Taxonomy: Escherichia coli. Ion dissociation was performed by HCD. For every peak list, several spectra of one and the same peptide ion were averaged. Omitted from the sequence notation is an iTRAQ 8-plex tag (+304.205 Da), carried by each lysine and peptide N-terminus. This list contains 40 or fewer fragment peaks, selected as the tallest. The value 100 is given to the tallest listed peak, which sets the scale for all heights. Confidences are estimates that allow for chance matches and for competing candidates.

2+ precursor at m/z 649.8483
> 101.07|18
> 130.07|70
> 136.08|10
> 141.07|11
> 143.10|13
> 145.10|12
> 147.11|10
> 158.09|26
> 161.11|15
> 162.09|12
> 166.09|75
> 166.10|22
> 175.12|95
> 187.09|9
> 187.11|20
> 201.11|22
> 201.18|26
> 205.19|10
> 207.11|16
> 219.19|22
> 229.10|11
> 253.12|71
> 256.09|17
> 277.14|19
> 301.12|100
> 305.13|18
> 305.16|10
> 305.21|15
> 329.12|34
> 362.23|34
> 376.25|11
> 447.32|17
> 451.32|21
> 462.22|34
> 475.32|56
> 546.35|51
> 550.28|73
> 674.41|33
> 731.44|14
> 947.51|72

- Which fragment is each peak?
  101.07 imm(Q), 166.09 y1, 253.12 y2, 305.21 cleaved tag, 362.23 b1, 447.32 a2, 475.32 b2, 546.35 b3, 674.41 b4, 731.44 b5, 947.51 b7

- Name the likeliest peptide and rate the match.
  GLAQGTDVSF (confident)

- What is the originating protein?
  Large ribosomal subunit protein uL16 (rplP, P0ADY7), residues 19 to 28.

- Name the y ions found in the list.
  y1 and y2.

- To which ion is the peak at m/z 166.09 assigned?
  Identity of m/z 166.09: y1 - the last residue (F), charge 1+.

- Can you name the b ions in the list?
  b1, b2, b3, b4, b5 and b7.